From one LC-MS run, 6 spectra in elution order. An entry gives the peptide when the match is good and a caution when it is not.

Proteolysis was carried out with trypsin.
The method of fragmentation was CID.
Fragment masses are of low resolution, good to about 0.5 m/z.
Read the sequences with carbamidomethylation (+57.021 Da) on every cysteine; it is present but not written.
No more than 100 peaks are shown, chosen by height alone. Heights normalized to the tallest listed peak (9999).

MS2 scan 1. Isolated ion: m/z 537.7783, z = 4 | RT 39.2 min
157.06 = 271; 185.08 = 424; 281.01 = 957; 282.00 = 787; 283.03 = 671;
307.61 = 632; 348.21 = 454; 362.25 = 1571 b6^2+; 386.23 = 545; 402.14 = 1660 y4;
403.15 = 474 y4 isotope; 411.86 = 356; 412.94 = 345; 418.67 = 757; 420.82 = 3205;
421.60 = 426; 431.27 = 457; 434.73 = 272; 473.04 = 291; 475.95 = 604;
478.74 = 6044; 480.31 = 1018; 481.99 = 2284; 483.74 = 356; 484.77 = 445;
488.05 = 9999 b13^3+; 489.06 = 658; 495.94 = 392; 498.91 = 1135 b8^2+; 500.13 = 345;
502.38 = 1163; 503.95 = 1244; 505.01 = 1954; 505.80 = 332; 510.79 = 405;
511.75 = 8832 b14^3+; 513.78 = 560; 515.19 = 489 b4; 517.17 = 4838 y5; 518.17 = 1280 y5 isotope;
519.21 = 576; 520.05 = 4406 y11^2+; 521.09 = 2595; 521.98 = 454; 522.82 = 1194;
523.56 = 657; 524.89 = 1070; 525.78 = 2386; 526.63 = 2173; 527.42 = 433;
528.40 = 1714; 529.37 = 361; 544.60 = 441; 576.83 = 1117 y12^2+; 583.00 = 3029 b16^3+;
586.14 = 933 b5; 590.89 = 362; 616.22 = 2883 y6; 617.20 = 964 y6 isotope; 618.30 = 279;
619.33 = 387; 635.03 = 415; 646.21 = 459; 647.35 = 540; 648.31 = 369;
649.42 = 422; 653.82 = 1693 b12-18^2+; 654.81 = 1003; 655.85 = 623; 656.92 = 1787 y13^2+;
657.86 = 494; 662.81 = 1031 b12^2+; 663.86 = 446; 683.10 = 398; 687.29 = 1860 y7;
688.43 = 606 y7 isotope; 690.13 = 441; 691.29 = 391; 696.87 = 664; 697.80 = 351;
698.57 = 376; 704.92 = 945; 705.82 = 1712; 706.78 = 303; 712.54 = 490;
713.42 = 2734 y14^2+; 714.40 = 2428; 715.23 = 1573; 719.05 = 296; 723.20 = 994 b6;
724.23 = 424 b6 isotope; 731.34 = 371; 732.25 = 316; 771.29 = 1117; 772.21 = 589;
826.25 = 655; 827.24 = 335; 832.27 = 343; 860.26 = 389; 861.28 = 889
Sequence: RINMAHLCIAGSHAVN[+0.9840]GVAR - probable
Modifications: deamidation on N16
Chemical formula: C89H150N32O26S2
Calculated mass: 2147.0840 Da
Backbone bonds with an ion: 11 of 19
Observed mass: 2147.084 Da

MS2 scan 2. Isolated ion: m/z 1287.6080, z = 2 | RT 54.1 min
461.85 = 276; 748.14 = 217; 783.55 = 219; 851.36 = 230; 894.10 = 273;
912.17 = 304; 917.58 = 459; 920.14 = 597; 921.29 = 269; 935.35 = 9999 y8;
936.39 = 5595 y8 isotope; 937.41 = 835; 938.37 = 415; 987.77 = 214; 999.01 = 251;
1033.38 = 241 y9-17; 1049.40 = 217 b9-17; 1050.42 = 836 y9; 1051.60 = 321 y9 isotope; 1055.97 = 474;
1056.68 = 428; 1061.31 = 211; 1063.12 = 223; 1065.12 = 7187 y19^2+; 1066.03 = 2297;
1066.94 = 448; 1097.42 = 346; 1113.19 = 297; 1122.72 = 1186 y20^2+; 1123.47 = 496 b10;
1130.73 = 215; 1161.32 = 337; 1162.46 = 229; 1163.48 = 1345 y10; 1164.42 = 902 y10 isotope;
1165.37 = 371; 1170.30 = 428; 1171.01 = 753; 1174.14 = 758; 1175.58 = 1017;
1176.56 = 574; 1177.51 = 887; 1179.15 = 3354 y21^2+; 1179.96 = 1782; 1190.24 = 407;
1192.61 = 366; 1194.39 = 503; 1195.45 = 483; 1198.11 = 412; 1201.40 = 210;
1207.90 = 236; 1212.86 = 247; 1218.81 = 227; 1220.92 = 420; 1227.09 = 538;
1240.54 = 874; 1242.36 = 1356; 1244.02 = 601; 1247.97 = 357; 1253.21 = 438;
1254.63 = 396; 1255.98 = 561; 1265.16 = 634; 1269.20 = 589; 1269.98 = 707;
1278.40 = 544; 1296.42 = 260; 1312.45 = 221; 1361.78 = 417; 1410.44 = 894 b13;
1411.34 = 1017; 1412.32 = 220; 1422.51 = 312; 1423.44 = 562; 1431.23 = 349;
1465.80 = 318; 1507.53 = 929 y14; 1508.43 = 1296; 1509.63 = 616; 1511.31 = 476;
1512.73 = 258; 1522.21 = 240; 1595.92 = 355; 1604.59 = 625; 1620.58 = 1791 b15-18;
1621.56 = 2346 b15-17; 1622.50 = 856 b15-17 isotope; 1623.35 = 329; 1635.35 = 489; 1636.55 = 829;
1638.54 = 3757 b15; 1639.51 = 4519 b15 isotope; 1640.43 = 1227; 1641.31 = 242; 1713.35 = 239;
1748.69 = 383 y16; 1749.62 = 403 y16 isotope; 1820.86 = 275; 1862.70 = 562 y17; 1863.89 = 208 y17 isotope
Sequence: TDLN[+0.9840]HENLKGGDDLDPNYVLSSR as its M+1 isotope - likely; alternatively TDLNHEN[+0.9840]LKGGDDLDPNYVLSSR as its M+1 isotope - unlikely
Observed mass: 2573.201 Da (M+1 peak)

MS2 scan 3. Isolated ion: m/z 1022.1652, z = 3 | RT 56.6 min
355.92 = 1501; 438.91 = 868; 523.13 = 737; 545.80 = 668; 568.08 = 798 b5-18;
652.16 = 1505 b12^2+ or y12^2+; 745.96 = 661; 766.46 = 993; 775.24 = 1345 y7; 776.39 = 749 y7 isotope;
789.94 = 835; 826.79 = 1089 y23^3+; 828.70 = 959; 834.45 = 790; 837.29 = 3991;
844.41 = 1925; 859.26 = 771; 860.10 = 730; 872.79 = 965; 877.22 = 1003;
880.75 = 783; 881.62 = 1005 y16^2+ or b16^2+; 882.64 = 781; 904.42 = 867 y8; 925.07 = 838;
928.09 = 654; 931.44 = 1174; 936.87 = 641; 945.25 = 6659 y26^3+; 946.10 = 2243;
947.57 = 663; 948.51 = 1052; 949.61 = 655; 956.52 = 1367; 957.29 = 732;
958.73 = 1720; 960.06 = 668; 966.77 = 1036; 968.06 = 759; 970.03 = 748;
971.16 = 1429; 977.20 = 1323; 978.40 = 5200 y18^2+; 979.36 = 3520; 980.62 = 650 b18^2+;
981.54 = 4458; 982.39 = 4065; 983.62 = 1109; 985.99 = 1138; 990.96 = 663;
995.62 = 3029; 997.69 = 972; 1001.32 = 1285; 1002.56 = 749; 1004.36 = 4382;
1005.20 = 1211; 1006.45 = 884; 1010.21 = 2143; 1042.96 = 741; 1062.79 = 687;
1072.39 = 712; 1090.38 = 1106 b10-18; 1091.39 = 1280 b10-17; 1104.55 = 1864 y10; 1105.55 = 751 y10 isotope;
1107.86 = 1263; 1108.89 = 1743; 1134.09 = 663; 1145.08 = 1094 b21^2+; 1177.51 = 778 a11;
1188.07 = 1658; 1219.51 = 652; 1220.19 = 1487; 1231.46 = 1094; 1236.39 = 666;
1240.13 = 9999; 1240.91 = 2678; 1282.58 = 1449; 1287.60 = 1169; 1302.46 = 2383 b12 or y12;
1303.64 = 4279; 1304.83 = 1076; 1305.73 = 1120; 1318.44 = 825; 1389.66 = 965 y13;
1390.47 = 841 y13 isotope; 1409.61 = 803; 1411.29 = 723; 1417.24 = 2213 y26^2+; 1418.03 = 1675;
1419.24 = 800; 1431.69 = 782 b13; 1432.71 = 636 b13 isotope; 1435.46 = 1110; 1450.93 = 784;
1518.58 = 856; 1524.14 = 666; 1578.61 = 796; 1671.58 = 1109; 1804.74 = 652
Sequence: Q[+0.9840]TPEEPPKEAPPEDQSPTAEEPTGIFLK as its M+1 isotope - possible; alternatively QTPEEPPKEAPPEDQ[+0.9840]SPTAEEPTGIFLK as its M+1 isotope - unlikely
Observed mass: 3063.474 Da (M+1 peak)

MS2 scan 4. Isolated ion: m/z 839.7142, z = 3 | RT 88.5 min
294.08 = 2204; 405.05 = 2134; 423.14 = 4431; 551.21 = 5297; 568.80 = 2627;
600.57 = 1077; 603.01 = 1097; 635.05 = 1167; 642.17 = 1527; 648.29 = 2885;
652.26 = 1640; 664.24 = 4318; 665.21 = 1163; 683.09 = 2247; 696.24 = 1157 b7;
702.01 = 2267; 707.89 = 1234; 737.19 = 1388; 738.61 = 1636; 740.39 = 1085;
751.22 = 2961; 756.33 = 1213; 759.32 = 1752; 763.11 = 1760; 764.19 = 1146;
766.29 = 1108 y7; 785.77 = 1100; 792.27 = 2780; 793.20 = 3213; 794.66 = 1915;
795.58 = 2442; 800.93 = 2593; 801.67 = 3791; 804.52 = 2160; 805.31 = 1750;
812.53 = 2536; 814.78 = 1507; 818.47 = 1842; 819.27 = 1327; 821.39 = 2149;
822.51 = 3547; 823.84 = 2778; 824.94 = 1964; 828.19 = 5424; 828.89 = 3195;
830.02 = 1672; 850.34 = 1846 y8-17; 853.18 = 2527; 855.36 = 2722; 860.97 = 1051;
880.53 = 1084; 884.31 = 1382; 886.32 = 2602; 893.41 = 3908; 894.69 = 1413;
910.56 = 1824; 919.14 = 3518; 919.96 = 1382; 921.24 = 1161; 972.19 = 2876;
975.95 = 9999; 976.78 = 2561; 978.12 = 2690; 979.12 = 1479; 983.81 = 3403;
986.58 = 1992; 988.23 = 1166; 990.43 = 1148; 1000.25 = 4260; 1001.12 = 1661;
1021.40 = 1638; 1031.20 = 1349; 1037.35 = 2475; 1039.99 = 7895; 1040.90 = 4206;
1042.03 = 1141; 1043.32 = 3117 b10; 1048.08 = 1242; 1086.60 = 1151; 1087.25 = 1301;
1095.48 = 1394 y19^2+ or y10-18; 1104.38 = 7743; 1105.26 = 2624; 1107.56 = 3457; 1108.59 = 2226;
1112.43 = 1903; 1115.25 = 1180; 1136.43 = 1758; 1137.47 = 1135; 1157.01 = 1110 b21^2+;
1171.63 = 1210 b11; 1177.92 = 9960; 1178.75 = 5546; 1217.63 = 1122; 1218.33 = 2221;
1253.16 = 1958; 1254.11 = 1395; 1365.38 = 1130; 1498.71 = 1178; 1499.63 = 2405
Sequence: AALAQLQEAFQMTDMTMEAACGK as its M+1 isotope - unlikely
Observed mass: 2516.121 Da (M+1 peak)

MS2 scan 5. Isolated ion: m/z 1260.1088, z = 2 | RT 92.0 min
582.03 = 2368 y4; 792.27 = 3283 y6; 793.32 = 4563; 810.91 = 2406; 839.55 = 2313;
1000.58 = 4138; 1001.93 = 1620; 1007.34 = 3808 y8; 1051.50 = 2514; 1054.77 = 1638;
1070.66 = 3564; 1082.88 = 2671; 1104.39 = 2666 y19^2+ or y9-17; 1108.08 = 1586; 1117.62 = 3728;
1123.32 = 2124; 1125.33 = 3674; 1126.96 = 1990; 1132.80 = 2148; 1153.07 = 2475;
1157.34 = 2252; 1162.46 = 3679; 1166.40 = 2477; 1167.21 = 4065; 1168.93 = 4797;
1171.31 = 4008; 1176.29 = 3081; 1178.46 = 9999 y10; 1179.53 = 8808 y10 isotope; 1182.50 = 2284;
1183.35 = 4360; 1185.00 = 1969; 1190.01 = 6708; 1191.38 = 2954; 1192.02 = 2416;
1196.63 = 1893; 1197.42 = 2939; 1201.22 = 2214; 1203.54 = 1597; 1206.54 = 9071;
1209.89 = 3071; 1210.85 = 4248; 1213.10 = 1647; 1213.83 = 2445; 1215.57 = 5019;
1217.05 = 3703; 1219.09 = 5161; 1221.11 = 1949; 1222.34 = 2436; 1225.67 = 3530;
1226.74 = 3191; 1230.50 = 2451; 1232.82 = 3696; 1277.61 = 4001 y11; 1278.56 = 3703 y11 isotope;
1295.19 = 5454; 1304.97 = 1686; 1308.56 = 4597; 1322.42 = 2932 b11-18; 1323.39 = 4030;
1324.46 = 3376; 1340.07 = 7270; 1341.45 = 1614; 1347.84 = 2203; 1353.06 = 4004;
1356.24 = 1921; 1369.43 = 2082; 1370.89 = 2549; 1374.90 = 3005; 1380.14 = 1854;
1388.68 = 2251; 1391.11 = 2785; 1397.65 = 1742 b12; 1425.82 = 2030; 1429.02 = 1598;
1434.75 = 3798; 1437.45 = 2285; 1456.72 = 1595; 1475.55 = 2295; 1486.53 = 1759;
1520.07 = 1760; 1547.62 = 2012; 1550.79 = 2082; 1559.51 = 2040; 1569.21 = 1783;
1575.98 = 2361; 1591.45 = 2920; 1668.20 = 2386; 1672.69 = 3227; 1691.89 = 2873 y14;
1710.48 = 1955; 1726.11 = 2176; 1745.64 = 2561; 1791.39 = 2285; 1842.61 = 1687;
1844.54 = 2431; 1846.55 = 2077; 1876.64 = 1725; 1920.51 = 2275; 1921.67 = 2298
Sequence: FYTEDGNWDLVGNNTPIFFIR as its M+1 isotope - possible; alternatively FYTEDGN[+0.9840]WDLVGNNTPIFFIR - unlikely
Observed mass: 2518.203 Da (M+1 peak)

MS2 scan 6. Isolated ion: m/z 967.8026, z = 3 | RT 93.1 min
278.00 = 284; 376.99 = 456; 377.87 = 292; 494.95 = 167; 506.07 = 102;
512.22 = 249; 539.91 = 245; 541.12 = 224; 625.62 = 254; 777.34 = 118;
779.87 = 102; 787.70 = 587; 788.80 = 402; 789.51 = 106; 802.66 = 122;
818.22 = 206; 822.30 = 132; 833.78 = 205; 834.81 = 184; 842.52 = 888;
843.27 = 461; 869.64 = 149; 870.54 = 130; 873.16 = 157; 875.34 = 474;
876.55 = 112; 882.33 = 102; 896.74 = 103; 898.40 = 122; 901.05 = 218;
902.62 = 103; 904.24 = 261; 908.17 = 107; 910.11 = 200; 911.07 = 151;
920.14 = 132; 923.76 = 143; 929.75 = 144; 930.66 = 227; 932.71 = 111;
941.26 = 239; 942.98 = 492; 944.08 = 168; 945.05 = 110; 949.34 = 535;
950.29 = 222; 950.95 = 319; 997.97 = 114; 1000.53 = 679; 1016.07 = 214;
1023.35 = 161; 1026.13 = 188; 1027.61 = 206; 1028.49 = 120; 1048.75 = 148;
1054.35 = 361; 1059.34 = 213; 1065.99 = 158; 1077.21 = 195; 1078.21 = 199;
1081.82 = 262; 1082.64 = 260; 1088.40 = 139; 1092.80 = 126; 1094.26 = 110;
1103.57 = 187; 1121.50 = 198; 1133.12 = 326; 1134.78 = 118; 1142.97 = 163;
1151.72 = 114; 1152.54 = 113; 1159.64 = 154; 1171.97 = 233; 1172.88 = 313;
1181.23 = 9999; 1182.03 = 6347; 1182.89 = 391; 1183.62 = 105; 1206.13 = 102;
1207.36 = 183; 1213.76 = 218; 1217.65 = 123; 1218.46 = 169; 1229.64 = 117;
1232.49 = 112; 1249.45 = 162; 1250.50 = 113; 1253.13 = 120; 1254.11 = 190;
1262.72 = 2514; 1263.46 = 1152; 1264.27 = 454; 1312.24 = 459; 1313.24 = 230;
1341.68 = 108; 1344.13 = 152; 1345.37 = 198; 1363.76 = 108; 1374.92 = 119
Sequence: unidentified
Observed mass: 2900.386 Da